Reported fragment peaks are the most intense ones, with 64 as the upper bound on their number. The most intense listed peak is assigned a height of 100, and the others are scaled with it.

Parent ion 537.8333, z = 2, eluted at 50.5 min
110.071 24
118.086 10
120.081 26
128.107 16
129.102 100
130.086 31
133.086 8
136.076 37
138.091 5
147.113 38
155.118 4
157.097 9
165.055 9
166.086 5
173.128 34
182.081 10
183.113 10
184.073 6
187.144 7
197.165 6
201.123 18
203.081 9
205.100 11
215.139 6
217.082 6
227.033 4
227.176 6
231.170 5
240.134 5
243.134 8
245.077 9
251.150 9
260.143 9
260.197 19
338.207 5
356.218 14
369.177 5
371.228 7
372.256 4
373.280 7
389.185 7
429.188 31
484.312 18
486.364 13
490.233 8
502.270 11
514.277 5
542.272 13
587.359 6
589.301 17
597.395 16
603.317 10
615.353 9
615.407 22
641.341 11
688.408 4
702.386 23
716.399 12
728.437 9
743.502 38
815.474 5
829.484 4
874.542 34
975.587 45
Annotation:
147.113  y_1
260.197  y_2
373.280  y_3
486.364  y_4
615.407  y_5
743.502  y_6
372.256  y_6^2
874.542  y_7
975.587  y_8
201.123  b_2
589.301  b_5
702.386  b_6
815.474  b_7
129.102  y_1-H2O
130.086  y_1-NH3
597.395  y_5-H2O
183.113  b_2-H2O
173.128  a_2
215.139  EI-CO internal
227.176  IL internal
243.134  EI internal
260.143  MK internal
338.207  EIL-H2O internal
356.218  EIL internal
371.228  KEI internal
389.185  MKE internal
484.312  KEIL internal
490.233  TMKE internal
502.270  MKEI internal
ID: VTMKEILLK
Conf.: 0.99
Not ruled out: n/a
PTMs: none; Chemical formula: C49H91N11O13S; Precursor mass error: +0.2 ppm; Matched intensity: 61%; Bond coverage: 8 of 8; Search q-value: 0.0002; From protein: Target of rapamycin complex 2 subunit MAPKAP1 (MAPKAP1, Q9BPZ7); Residues: 299-307; Protein's organism: Homo sapiens; Precursor neutral mass: 1073.652 Da; Residues whose order the peaks leave open: none

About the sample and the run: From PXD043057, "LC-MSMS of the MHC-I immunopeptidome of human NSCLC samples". Source species: Homo sapiens. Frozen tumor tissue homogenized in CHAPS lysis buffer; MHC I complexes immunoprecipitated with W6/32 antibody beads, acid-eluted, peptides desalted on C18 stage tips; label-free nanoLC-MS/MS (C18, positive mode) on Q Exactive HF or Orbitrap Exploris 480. The sample: material: lung tumor tissue; clinical group: non-small cell lung carcinoma; extract: MHC class I immunoprecipitation (W6/32), eluted peptides. The workflow contained no protease digestion step.